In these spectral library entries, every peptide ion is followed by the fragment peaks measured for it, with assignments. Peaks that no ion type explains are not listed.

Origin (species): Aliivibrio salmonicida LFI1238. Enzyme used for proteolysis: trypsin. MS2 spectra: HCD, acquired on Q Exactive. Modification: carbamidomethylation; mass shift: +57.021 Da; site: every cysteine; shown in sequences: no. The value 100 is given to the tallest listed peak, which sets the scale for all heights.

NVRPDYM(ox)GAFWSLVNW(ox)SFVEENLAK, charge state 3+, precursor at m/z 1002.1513
214.119 ... 22 = b2
218.150 ... 31 = y2
228.134 ... 18 = NL internal
229.118 ... 17 = VE internal
317.124 ... 19 = NW(ox) internal
331.234 ... 19 = y3
370.219 ... 45 = b3
445.277 ... 41 = y4
475.213 ... 30 = b8 2+
510.732 ... 40 = b9 2+
574.320 ... 40 = y5
582.299 ... 40 = b5
584.266 ... 39 = b10 2+
677.305 ... 33 = b11 2+
703.362 ... 53 = y6
711.815 ... 22 = b12-H2O 2+
720.822 ... 28 = b12 2+
745.363 ... 18 = b6
768.357 ... 18 = b13-H2O 2+
802.432 ... 40 = y7
892.396 ... 17 = b7
949.498 ... 47 = y8
956.461 ... 16 = b9-CH4SO
1020.456 ... 83 = b9
1036.531 ... 78 = y9
1103.526 ... 28 = b10-CH4SO
1139.529 ... 22 = a10
1167.525 ... 100 = b10
1220.593 ... 42 = y10-H2O
1238.603 ... 21 = y10
1335.628 ... 21 = y11-NH3
1352.649 ... 64 = y11
1422.621 ... 21 = b12-H2O
1451.716 ... 27 = y12
Assignment confidence: 90%

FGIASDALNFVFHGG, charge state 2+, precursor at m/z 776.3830
110.072 ... 38 = immonium H
120.081 ... 100 = immonium F
143.118 ... 21 = GI-CO internal
157.134 ... 24 = IA-CO internal
171.113 ... 22 = GI internal
185.128 ... 20 = IA internal
205.097 ... 59 = b2
228.134 ... 15 = LN internal
242.150 ... 16 = GIA internal
262.119 ... 9 = NF internal
270.120 ... 77 = y3
274.104 ... 18 = ASD internal
285.135 ... 33 = FH internal
318.181 ... 56 = b3
345.141 ... 10 = ASDA internal
417.188 ... 38 = y4
516.256 ... 18 = y5
663.324 ... 17 = y6
890.450 ... 13 = y8
961.489 ... 15 = y9
1076.516 ... 11 = y10
1163.548 ... 25 = y11
1234.586 ... 20 = y12
1235.584 ... 20 = y12 13C
Assignment confidence: 99%